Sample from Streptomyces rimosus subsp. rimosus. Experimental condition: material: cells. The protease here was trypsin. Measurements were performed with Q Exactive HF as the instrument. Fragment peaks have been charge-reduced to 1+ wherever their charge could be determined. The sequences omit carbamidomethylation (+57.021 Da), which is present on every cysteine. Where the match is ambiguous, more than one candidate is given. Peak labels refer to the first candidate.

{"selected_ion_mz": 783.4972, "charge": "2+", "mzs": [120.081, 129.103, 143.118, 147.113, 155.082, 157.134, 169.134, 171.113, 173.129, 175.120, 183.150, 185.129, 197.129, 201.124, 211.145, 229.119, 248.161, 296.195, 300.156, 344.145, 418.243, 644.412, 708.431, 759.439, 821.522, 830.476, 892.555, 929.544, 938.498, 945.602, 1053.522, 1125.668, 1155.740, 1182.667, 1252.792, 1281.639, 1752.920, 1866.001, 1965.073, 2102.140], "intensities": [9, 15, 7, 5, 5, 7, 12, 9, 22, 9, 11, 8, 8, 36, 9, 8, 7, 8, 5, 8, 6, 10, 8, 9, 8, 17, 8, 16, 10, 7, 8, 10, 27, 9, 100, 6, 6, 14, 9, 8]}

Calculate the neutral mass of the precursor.
Take the m/z, subtract 1.00728, multiply what remains by 2, and you get 1564.980 Da.

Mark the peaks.
1252.792 is y12 | 201.124 is b2 | 1155.740 is y11 | 173.129 is a2 | 129.103 is y1-H2O | 183.150 is internal LP-CO | 211.145 is internal LP | 296.195 is b3-H2O | 185.129 is internal IA | 708.431 is b7 | 945.602 is y9 | 157.134 is internal IA-CO | 248.161 is y2 | 147.113 is y1

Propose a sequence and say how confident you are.
1. TVLPPLSSILIALTK (secure, 99%)

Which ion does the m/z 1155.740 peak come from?
That peak, m/z 1155.740, is y11: the last 11 residues (PLSSILIALTK), charge 1+.

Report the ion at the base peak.
That's y12 at m/z 1252.792, in other words the last 12 residues (PPLSSILIALTK), charge 1+.

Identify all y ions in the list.
y1, y2, y9, y11 and y12.

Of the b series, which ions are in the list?
b2 and b7.